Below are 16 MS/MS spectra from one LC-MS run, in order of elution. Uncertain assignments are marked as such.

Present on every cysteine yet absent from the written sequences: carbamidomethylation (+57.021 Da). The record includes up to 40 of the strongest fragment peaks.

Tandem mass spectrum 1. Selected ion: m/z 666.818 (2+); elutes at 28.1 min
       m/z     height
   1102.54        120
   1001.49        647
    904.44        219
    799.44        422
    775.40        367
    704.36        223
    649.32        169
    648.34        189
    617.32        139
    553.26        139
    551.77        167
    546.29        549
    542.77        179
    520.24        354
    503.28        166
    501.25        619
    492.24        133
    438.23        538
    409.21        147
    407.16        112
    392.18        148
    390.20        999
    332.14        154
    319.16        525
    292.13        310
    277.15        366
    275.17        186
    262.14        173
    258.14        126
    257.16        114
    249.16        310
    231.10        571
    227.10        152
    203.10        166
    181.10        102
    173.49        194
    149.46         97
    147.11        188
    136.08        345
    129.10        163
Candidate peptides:
- TETPEASAPGTSGK (secure)
Modifications: none
Calculated monoisotopic mass: 1331.6205 Da
Bond coverage: 8 of 13
Species: Mus musculus
Neutral mass: 1331.621 Da
Matched peaks: y(1)-H2O (129.10) | y(1) (147.11) | a(2) (203.10) | int. PE (227.10) | b(2) (231.10) | b(3) (332.14) | y(11)-H2O^2+ (492.24) | y(11)^2+ (501.25) | y(12)-H2O^2+ (542.77) | y(6) (546.29) | y(12)^2+ (551.77) | int. PEASAP (553.26) | y(7) (617.32) | y(8) (704.36) | y(9) (775.40) | y(10) (904.44) | y(11) (1001.49) | y(12) (1102.54)

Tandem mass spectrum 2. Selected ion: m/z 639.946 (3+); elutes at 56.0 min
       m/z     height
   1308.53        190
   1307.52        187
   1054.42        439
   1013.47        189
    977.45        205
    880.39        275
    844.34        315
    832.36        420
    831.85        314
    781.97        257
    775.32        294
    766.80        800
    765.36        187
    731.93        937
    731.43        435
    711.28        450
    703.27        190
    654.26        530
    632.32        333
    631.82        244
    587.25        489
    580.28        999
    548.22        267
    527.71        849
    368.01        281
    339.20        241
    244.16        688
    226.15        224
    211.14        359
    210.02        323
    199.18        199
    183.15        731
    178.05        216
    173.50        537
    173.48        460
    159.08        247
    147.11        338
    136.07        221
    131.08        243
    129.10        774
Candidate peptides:
- ASPLQNPDNHCFCTEK (secure)
Modifications: only the fixed ones
Calculated monoisotopic mass: 1916.8145 Da
Bond coverage: 8 of 15
Species: Mus musculus
Neutral mass: 1916.816 Da
Matched peaks: y(1)-H2O (129.10) | a(2) (131.08) | y(1) (147.11) | b(2) (159.08) | int. PLQ (339.20) | y(8)^2+ (548.22) | y(14)^3+ (587.25) | y(10)^2+ (654.26) | y(11)^2+ (711.28) | y(12)-NH3^2+ (766.80) | y(12)^2+ (775.32) | y(13)^2+ (831.85) | y(13)^2+ isotope (832.36) | y(6) (844.34) | y(14)^2+ (880.39) | y(10) (1307.52) | y(10) isotope (1308.53)

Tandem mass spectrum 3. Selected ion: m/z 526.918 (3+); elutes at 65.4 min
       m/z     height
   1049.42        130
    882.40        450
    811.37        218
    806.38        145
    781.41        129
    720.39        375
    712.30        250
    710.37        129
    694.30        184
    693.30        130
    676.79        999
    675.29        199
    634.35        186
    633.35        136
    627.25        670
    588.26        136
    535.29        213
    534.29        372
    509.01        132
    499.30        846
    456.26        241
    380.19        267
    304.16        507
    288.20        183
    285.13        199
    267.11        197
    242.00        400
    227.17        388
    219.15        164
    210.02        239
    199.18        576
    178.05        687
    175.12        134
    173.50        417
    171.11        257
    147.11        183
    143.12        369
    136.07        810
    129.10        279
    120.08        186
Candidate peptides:
- LLVSMCQGN(deam)RDER (uncertain)
- LLVSMCQ(deam)GNRDER (outside chance)
The doubt is over which residue is modified.
Neutral mass: 1577.732 Da
Matched peaks (best match): y(1) (175.12) | a(2) (199.18) | b(2) (227.17) | y(2) (304.16) | y(10)^2+ (627.25) | y(11)^2+ (676.79) | b(12)-NH3^2+ (694.30)

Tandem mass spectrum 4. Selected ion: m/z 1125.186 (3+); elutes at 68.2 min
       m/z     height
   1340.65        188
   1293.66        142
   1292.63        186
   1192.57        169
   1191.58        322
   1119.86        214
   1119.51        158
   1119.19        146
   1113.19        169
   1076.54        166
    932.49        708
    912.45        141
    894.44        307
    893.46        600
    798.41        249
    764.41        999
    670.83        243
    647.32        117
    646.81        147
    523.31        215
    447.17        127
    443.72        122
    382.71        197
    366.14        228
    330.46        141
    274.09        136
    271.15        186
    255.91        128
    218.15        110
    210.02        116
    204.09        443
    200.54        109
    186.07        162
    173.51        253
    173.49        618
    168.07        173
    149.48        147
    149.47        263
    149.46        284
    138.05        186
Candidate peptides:
- NRPETSLNQSNVTTEDMYTN(deam)GSPAPGSPAHAK isolated at M+1 (probable)
Modifications: deamidation on N20
Calculated monoisotopic mass: 3371.5324 Da
Bond coverage: 11 of 31
Species: Mus musculus
Neutral mass: 3372.536 Da (M+1 peak)
Matched peaks: y(2) (218.15) | b(2) (271.15) | y(8)^2+ (382.71) | y(5) (523.31) | y(14)^2+ (646.81) | b(12)^2+ (670.83) | y(8) (764.41) | b(7) (798.41) | b(8)-H2O (894.44) | b(8) (912.45) | y(10) (932.49) | y(12) (1076.54) | prec-NH3^3+ (1119.19) | y(13) (1191.58) | y(14) (1292.63) | b(12) (1340.65)

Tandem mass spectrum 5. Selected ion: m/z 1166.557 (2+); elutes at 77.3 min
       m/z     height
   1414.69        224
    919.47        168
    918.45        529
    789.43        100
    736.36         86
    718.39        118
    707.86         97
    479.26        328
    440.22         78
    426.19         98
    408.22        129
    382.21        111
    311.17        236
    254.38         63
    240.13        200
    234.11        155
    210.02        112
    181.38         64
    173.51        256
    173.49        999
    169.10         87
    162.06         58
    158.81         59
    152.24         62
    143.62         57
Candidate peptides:
- APAPAAPAAAEPQAEAPAAAASSEQS (probable)
Modifications: none
Calculated monoisotopic mass: 2331.0979 Da
Bond coverage: 8 of 25
Species: Mus musculus
Neutral mass: 2331.099 Da
Matched peaks: b(2) (169.10) | y(2) (234.11) | b(3) (240.13) | int. APAA (311.17) | int. PAAAA (382.21) | b(5) (408.22) | int. PAAAE (440.22) | b(6) (479.26) | b(9) (718.39) | b(10) (789.43) | b(16) (1414.69)

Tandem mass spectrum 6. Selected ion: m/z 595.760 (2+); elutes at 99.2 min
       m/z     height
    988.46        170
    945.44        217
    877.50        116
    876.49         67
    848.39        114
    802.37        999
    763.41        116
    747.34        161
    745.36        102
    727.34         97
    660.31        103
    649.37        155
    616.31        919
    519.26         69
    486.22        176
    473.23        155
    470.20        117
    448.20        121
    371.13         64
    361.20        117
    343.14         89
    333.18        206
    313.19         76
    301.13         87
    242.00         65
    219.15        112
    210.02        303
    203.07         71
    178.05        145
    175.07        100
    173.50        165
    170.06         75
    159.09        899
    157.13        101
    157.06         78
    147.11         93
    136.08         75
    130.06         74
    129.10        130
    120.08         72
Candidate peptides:
- N(deam)SWGEPWGEK (probable)
Modifications: deamidation on N1
Calculated monoisotopic mass: 1189.5040 Da
Bond coverage: 7 of 9
Species: Mus musculus
Neutral mass: 1189.505 Da
Matched peaks: y(1)-H2O (129.10) | y(1) (147.11) | W immonium (159.09) | a(2) (175.07) | b(2) (203.07) | y(3) (333.18) | b(3)-H2O (371.13) | int. WGEP (470.20) | y(8)-NH3^2+ (486.22) | y(4) (519.26) | y(5) (616.31) | y(6)-H2O (727.34) | y(6) (745.36) | y(7) (802.37) | y(8) (988.46)

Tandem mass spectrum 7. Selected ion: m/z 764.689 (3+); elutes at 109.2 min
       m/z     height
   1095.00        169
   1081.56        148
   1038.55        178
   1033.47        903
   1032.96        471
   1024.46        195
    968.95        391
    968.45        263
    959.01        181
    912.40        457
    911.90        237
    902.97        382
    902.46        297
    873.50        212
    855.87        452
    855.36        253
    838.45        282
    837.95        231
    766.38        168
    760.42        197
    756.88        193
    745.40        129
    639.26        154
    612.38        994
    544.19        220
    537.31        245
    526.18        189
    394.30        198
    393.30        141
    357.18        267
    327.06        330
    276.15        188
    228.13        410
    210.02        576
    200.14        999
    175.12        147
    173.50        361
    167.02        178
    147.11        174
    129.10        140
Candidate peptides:
- NIELICQENEGENDPVLQR + a sodium ion in place of a proton (+21.982 Da) (site open) (uncertain)
Neutral mass: 2291.045 Da
Matched peaks: y(1) (175.12) | a(2) (200.14) | b(2) (228.13) | b(3) (357.18) | y(5) (612.38) | y(14)^2+ (855.36) | y(14)^2+ isotope (855.87) | y(15)^2+ (911.90) | y(15)^2+ isotope (912.40) | y(16)^2+ (968.45) | y(16)^2+ isotope (968.95) | y(17)-NH3^2+ (1024.46) | y(17)^2+ (1032.96) | y(17)^2+ isotope (1033.47)

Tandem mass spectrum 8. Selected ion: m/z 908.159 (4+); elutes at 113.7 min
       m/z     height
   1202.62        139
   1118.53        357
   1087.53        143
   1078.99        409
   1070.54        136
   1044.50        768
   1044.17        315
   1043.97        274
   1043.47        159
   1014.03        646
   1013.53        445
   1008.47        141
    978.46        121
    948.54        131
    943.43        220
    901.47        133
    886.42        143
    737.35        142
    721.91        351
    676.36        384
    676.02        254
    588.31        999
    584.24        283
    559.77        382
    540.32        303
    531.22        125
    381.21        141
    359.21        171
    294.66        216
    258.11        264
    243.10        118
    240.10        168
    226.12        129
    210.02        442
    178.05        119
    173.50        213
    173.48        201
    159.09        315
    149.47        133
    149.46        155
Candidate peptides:
- EAWTVSDREGADSLGVQGTEYGSDPGDNFPGTTGR isolated at M+1 (uncertain)
Neutral mass: 3628.607 Da (M+1 peak)
Matched peaks: W immonium (159.09) | int. EGA-H2O (240.10) | int. EGA (258.11) | y(6)^2+ (294.66) | int. PGDNF (531.22) | y(11)^2+ (559.77) | y(6) (588.31) | y(11) (1118.53)

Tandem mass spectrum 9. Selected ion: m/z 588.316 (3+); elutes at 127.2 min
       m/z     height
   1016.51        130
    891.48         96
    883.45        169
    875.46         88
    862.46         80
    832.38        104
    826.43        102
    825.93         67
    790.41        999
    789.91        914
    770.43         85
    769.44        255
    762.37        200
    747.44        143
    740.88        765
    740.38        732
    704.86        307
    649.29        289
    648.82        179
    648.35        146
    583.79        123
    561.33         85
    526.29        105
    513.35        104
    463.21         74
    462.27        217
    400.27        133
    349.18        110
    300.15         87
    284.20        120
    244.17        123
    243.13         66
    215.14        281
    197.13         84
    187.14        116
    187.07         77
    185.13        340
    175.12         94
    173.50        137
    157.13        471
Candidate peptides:
- AIVAIENPADVSVISSR and a sodium ion in place of a proton (+21.982 Da), position not fixed by the fragments (probable)
Species: Mus musculus
Neutral mass: 1761.926 Da
Matched peaks: a(2) (157.13) | y(1) (175.12) | b(2) (185.13) | int. AD (187.07) | b(3) (284.20) | y(3) (349.18) | y(4) (462.27) | y(5) (561.33) | y(13)^2+ (704.86) | y(14)^2+ (740.38) | y(14)^2+ isotope (740.88) | y(7) (747.44) | y(15)^2+ (789.91) | y(15)^2+ isotope (790.41) | y(8) (862.46) | b(10) (1016.51)

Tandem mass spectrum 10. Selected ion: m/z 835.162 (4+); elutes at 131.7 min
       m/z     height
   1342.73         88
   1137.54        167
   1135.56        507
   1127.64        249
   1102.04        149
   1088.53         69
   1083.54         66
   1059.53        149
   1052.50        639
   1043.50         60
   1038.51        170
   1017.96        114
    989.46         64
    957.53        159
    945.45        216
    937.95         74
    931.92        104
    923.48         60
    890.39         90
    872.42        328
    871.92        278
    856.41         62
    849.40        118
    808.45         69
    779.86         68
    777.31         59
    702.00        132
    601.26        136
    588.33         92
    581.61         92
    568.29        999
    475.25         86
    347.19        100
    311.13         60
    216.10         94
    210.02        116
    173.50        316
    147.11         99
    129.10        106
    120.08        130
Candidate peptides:
- LKETEYDVRDHGDLAFVDVPN(deam)DSSFQIVK (probable)
Modifications: deamidation on N21
Calculated monoisotopic mass: 3336.6150 Da
Bond coverage: 9 of 28
Species: Mus musculus
Neutral mass: 3336.619 Da
Matched peaks: F immonium (120.08) | y(1)-H2O (129.10) | y(1) (147.11) | y(10)^2+ (568.29) | b(15)^3+ (581.61) | b(18)^3+ (702.00) | b(13)^2+ (779.86) | y(7) (808.45) | b(15)^2+ (871.92) | b(15)^2+ isotope (872.42) | y(8) (923.48) | b(16)^2+ (945.45) | y(9) (1038.51) | b(18)-H2O^2+ (1043.50) | b(18)^2+ (1052.50) | b(19)^2+ (1102.04) | y(10) (1135.56)

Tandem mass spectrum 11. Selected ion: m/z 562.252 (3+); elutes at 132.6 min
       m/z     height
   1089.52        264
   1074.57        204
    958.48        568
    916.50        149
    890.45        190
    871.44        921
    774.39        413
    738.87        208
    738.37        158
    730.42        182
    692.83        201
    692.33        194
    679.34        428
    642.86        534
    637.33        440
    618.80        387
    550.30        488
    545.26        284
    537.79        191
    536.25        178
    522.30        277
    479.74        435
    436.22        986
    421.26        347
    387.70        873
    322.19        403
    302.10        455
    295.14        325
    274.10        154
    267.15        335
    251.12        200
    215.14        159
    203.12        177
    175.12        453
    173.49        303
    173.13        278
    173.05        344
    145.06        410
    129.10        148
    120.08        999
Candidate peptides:
- N(deam)GEFFMSPHDFVTR (probable)
Modifications: deamidation on N1
Calculated monoisotopic mass: 1683.7351 Da
Bond coverage: 10 of 13
Species: Mus musculus
Neutral mass: 1683.734 Da
Matched peaks: F immonium (120.08) | a(2) (145.06) | b(2) (173.05) | y(1) (175.12) | int. FF-CO (267.15) | a(3) (274.10) | int. FF (295.14) | b(3) (302.10) | y(6)^2+ (387.70) | y(7)^2+ (436.22) | y(8)^2+ (479.74) | y(4) (522.30) | y(9)-H2O^2+ (536.25) | y(9)^2+ (545.26) | y(10)^2+ (618.80) | y(5) (637.33) | y(11)^2+ (692.33) | y(11)^2+ isotope (692.83) | y(6) (774.39) | y(7) (871.44) | y(8) (958.48) | y(9) (1089.52)

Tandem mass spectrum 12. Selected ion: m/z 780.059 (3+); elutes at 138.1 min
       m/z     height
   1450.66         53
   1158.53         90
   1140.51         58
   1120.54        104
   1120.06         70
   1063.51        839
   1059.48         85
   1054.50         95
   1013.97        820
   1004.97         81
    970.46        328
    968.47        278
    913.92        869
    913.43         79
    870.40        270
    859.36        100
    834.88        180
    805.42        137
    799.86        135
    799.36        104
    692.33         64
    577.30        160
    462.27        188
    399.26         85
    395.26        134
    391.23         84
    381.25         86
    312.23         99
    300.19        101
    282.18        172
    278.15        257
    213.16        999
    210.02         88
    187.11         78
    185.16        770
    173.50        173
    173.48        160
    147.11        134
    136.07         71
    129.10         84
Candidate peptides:
- VLVSLSAAGRDEGN(deam)YLDDALMK (probable)
Modifications: deamidation on N14
Calculated monoisotopic mass: 2337.1522 Da
Bond coverage: 17 of 21
Species: Mus musculus
Neutral mass: 2337.155 Da
Matched peaks: y(1)-H2O (129.10) | Y immonium (136.07) | y(1) (147.11) | a(2) (185.16) | int. VS (187.11) | b(2) (213.16) | y(2) (278.15) | int. LVS-H2O (282.18) | int. LVS (300.19) | b(3) (312.23) | b(4)-H2O (381.25) | y(3) (391.23) | b(4) (399.26) | y(4) (462.27) | y(5) (577.30) | y(6) (692.33) | y(14)^2+ (799.36) | y(14)^2+ isotope (799.86) | y(7) (805.42) | y(15)^2+ (834.88) | y(16)^2+ (870.40) | y(17)^2+ (913.92) | y(8) (968.47) | y(18)^2+ (970.46) | y(19)-H2O^2+ (1004.97) | y(19)^2+ (1013.97) | y(20)-H2O^2+ (1054.50) | y(20)^2+ (1063.51) | y(21)^2+ (1120.06) | y(10) (1140.51)

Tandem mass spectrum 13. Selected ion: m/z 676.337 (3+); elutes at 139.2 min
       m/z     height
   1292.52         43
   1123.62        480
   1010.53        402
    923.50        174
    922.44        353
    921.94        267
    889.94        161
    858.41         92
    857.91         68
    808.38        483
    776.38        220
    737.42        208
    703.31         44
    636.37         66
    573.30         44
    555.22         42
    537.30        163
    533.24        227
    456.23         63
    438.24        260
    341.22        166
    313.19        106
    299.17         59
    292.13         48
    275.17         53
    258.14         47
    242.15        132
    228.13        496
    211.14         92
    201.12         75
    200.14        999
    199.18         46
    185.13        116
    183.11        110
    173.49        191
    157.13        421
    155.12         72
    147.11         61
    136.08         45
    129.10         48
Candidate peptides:
- AIGAVPLIQGEYM(ox)IPCEK and a sodium ion in place of a proton (+21.982 Da), position not fixed by the fragments (uncertain)
Neutral mass: 2025.989 Da
Matched peaks: y(1)-H2O (129.10) | Y immonium (136.08) | y(1) (147.11) | a(2) (157.13) | b(2) (185.13) | int. GAV (228.13) | b(3) (242.15) | y(2)-H2O (258.14) | int. IQG (299.17) | b(4) (313.19) | int. IGAV (341.22) | y(4) (533.24) | y(11)^2+ (703.31) | y(13)-CH4SO^2+ (776.38) | y(13)^2+ (808.38) | y(14)^2+ (857.91) | y(14)^2+ isotope (858.41) | y(16)-CH4SO^2+ (889.94) | y(16)^2+ (921.94) | y(16)^2+ isotope (922.44) | y(10) (1292.52)

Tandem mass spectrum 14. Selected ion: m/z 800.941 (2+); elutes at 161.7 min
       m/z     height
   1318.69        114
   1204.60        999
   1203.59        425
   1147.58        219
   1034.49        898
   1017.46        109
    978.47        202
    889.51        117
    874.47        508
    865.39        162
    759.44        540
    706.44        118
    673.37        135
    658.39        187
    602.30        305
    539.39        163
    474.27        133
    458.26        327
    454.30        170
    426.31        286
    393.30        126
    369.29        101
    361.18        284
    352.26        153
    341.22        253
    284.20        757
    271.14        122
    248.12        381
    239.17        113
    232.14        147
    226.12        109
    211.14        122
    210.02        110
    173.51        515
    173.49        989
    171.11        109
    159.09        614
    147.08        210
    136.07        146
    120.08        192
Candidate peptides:
- LGILGLCN(deam)TLAIEGR (secure)
Modifications: deamidation on N8
Calculated monoisotopic mass: 1599.8654 Da
Bond coverage: 11 of 14
Species: Mus musculus
Neutral mass: 1599.867 Da
Matched peaks: b(2) (171.11) | y(2) (232.14) | b(3) (284.20) | int. GILG (341.22) | y(3) (361.18) | a(5) (426.31) | b(5) (454.30) | y(4) (474.27) | y(6) (658.39) | y(7) (759.44) | y(8) (874.47) | y(9)-NH3 (1017.46) | y(9) (1034.49) | y(10) (1147.58) | y(11) (1204.60)

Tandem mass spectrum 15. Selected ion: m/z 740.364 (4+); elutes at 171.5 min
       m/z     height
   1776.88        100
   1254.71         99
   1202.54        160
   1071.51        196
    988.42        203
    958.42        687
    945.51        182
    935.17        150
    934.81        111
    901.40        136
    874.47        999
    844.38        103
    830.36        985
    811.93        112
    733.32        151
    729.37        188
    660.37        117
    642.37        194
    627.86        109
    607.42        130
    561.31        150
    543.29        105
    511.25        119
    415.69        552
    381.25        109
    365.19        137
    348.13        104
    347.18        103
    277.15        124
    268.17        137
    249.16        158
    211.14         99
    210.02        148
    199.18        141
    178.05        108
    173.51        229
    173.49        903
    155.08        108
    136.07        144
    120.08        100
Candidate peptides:
- FGAALTVLGDVN(deam)GDSLADVAIGAPGEEENR (probable)
Modifications: deamidation on N12
Calculated monoisotopic mass: 2957.4254 Da
Bond coverage: 9 of 29
Neutral mass: 2957.427 Da
Matched peaks: F immonium (120.08) | int. PG (155.08) | b(4) (347.18) | y(7)^2+ (415.69) | b(6)-H2O (543.29) | b(6) (561.31) | b(7)-H2O (642.37) | b(7) (660.37) | y(6) (733.32) | y(7) (830.36) | y(8) (901.40) | b(10) (945.51) | y(9) (958.42) | y(10) (1071.51)

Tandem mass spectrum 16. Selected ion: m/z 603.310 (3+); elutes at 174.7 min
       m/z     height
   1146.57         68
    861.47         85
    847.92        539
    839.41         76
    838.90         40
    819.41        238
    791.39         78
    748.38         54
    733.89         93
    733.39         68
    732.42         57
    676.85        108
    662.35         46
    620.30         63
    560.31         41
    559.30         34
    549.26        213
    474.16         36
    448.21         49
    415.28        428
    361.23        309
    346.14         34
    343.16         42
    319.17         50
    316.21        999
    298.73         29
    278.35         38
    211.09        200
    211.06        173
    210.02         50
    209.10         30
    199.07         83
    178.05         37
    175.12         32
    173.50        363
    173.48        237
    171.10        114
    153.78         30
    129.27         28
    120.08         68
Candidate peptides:
- LGGDLLQALNEITESGR plus a sodium ion in place of a proton (+21.982 Da), site not determined (probable)
Species: Mus musculus
Neutral mass: 1806.908 Da
Matched peaks: y(1) (175.12) | y(3) (319.17) | b(4) (343.16) | y(4) (448.21) | y(5) (549.26) | y(11)^2+ (620.30) | y(6) (662.35) | y(12)^2+ (676.85) | y(13)^2+ (733.39) | y(13)^2+ isotope (733.89) | y(15)^2+ (819.41) | y(16)-H2O^2+ (838.90) | y(16)-NH3^2+ (839.41) | y(16)^2+ (847.92) | b(11) (1146.57)

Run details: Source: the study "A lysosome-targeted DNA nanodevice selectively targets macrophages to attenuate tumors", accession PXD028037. Material from Mus musculus was analysed. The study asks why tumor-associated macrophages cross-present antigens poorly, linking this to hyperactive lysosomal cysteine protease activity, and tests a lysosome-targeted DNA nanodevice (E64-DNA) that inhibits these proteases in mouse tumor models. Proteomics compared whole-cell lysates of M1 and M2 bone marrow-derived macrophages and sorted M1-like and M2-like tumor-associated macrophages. Proteins were cut into peptides with trypsin. For these measurements the instrument was Orbitrap Fusion Lumos and fragmentation was done by HCD.